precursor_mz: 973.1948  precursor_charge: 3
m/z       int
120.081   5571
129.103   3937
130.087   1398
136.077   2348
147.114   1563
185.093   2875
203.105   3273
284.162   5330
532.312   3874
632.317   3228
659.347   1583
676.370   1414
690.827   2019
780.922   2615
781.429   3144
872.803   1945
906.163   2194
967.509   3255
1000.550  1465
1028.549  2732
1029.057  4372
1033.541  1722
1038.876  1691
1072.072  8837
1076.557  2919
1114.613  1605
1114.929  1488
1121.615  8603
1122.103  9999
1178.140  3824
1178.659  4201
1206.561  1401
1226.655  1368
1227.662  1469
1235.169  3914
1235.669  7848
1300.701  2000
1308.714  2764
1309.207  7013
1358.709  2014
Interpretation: TTVFNLVSGFYKPTRGEIIFDGQSIK [90%]
Modifications: none | Calculated mass: 2916.5385 Da | Mass error: +8.2 ppm | Protein match: High-affinity branched-chain amino acid ABC transporter ATP-binding protein LivG (livG, A0A4P6HN27) | Position in protein: 43-68 | Neutral mass: 2916.563 Da | Order not shown by the fragments: G9-K12, P13-D21, G22-I25
Peaks accounted for: 120.081 imm F, 129.103 y1-H2O, 130.087 y1-NH3, 136.077 imm Y, 147.114 y1, 185.093 b2-H2O, 203.105 b2, 284.162 b3-H2O, 532.312 y5, 659.347 b6-NH3, 676.370 b6, 780.922 y14^2, 781.429 y14^2 M+1, 872.803 y23^3, 967.509 parent-NH3^3, 1028.549 y18^2, 1029.057 y18^2 M+1, 1072.072 y19^2, 1121.615 y20^2, 1178.140 y21^2, 1226.655 y22-NH3^2, 1235.169 y22^2, 1235.669 y22^2 M+1, 1308.714 y23^2, 1309.207 y23^2 M+1

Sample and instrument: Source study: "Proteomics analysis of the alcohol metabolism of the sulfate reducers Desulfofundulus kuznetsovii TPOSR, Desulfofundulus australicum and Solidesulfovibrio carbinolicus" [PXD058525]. Conditions of this sample: material: cells; genotype: wild type; treatment: electron donor: ethanol; dose: 20 mM; medium: sulfate basal medium with cobalt and vitamin B12; time: mid-exponential phase. Proteins were cut into peptides with trypsin. Instrument = Orbitrap Exploris 480; fragmentation = HCD.